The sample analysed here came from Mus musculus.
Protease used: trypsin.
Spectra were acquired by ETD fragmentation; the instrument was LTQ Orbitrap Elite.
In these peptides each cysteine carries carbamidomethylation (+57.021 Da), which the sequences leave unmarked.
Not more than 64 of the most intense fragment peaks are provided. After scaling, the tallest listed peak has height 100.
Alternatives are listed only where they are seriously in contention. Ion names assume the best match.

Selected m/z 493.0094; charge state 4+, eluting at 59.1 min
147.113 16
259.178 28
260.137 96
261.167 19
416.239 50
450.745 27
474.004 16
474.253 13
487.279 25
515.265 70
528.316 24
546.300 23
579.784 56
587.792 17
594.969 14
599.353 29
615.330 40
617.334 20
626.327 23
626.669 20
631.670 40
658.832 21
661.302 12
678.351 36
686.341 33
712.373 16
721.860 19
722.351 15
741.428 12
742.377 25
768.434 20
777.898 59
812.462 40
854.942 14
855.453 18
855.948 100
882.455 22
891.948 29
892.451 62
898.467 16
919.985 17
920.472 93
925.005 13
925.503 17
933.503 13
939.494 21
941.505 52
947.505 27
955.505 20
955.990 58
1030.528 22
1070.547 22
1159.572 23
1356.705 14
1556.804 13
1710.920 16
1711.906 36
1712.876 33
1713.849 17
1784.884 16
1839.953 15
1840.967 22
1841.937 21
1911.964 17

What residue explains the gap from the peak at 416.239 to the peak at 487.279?
They sit 71.040 apart, and that matches alanine (A) (residue mass 71.037).

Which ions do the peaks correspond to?
147.11 y1 +K | 260.14 z2 +EK | 416.24 z3 +R | 487.28 z4 +A | 615.33 z5 +Q | 450.75 z7(2+) +ER | 515.27 z8(2+) +E | 579.78 z9(2+) +E | 686.34 z12(2+) +AAA | 721.86 z13(2+) +A | 891.95 z17(2+) | 594.97 z17(3+) | 259.18 c3 +AVA | 528.32 c6 +TPA | 599.35 c7 +A | 741.43 c9 +AA | 812.46 c10 +A | 941.51 c11 +E | 1070.55 c12 +E | 678.35 c14(2+) +ER | 742.38 c15(2+) +Q | 777.90 c16(2+) +A | 855.95 c17(2+) +R | 1839.95 c18 +E | 920.47 c18(2+) | 1030.53 z8+H | 1159.57 z9+H | 892.45 z17(2+) isotope | 1840.97 c18 isotope

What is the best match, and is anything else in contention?
- AVATPAAAAAEEERQAREK - 0.99

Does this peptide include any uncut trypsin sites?
The number of missed sites is 2: after R14 and R17.